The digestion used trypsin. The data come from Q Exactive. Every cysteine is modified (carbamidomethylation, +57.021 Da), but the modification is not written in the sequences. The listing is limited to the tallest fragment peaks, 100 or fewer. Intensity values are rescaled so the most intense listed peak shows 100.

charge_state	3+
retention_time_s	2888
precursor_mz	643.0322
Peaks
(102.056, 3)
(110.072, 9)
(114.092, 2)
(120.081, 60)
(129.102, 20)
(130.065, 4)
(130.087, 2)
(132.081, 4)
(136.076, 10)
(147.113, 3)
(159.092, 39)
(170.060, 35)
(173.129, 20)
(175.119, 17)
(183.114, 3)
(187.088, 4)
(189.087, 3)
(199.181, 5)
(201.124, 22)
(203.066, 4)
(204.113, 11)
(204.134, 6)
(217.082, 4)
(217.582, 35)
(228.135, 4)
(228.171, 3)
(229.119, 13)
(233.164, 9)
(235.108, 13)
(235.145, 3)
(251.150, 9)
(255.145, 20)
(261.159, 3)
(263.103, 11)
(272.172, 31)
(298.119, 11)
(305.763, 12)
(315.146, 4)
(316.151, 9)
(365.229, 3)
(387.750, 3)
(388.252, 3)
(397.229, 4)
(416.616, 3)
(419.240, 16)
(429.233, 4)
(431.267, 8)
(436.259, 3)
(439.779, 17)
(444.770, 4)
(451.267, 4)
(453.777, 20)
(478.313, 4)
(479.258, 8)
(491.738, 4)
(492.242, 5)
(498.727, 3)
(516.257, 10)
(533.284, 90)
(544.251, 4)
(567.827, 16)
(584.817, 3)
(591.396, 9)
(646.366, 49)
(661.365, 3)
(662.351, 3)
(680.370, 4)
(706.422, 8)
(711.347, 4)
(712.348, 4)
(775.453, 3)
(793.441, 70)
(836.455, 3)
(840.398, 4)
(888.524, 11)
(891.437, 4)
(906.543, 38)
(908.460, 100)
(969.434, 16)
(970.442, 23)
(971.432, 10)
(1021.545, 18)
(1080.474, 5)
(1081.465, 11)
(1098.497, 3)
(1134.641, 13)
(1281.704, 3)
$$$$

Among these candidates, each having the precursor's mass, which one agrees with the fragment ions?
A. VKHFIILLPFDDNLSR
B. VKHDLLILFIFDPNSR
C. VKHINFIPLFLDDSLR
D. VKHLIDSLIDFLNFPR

D = VKHLIDSLIDFLNFPR. Counting the matched b and y ions gives 3 for A, 4 for B, 4 for C and 19 for D.

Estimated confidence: 99%
Annotation:
imm H 110.072
imm F 120.081
int(SL-CO) 173.129
y1 175.119
int(SL-H2O) 183.114
int(SL) 201.124
int(DS) 203.066
int(LN) 228.135
b2 228.171
int(ID) 229.119
int(FL-CO) 233.164
int(DF-CO) 235.108
int(HL) 251.150
y2-NH3 255.145
int(FL) 261.159
int(DF) 263.103
y2 272.172
int(IDS) 316.151
b3 365.229
b7++ 397.229
y3 419.240
int(LIDS) 429.233
b8-H2O++ 444.770
b8++ 453.777
b4 478.313
int(HLID) 479.258
y4-NH3 516.257
y4 533.284
b10++ 567.827
b5 591.396
y5 646.366
b6 706.422
b7-H2O 775.453
y6 793.441
b8-H2O 888.524
y7-NH3 891.437
b8 906.543
y7 908.460
y8 1021.545
b10 1134.641
b11 1281.704